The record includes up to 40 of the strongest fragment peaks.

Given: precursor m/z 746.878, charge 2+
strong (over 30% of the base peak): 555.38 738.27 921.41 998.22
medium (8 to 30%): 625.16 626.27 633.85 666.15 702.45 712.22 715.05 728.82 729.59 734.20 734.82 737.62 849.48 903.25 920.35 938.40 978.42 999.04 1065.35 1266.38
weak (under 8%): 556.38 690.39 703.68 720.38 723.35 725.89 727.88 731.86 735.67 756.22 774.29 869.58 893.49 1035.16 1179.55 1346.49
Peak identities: y5 at 555.38; y5 iso1 at 556.38; y11²⁺ at 633.85; y12²⁺ at 690.39; y6 at 702.45; parent-H2O²⁺ at 738.27; b7-NH3 at 774.29; y7 at 849.48; b8-H2O at 920.35; b8-NH3 at 921.41; b8 at 938.40; y8 at 978.42; y9 at 1065.35; y10 at 1179.55; y11 at 1266.38
Possible identities:
1. ILSNSEFM(+15.99)PPSVR | 0.99
PTMs: oxidation on M8
Elemental formula: C65H105N17O21S
Explained intensity: 52%
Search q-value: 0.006
Precursor neutral mass: 1491.741 Da
Stretches of unproven order: P9-R13

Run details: Species listed for the study: Bathymodiolus thermophilus and Bathymodiolus azoricus. Digest: trypsin. Low-resolution MS/MS; allow 0.5 m/z on fragment masses.